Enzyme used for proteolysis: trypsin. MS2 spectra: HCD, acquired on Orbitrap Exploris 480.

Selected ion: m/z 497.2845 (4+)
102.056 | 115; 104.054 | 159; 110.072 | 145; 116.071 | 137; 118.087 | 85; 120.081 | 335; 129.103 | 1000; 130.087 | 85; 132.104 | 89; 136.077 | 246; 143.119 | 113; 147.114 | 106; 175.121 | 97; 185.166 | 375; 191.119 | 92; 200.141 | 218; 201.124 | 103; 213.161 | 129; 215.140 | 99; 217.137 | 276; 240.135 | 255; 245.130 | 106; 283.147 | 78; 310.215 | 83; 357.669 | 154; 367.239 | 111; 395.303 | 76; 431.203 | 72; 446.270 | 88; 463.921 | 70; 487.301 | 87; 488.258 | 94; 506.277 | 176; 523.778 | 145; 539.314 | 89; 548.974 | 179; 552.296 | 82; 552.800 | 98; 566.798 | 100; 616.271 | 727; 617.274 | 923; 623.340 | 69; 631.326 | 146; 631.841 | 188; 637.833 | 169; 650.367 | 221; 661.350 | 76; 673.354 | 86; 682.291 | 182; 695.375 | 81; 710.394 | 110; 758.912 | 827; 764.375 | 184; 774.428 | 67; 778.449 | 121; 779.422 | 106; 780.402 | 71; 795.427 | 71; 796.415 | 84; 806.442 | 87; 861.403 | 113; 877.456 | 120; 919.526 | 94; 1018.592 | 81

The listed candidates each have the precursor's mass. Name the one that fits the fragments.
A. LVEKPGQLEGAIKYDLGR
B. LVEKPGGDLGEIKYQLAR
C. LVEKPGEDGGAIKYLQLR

LVEKPGGDLGEIKYQLAR, choice B. A count of matched b and y ions gives 6 for A, 12 for B and 6 for C.

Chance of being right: 0.99
Peak annotations: 102.056 [immonium E], 136.077 [immonium Y], 175.121 [y1], 185.166 [a2], 213.161 [b2], 446.270 [y7(2+)], 487.301 [y4], 506.277 [y14(3+)], 539.314 [y9(2+)], 548.974 [y15(3+)], 650.367 [y5], 673.354 [y12-17(2+)], 710.394 [y13(2+)], 758.912 [y14(2+)], 778.449 [y6], 796.415 [b8]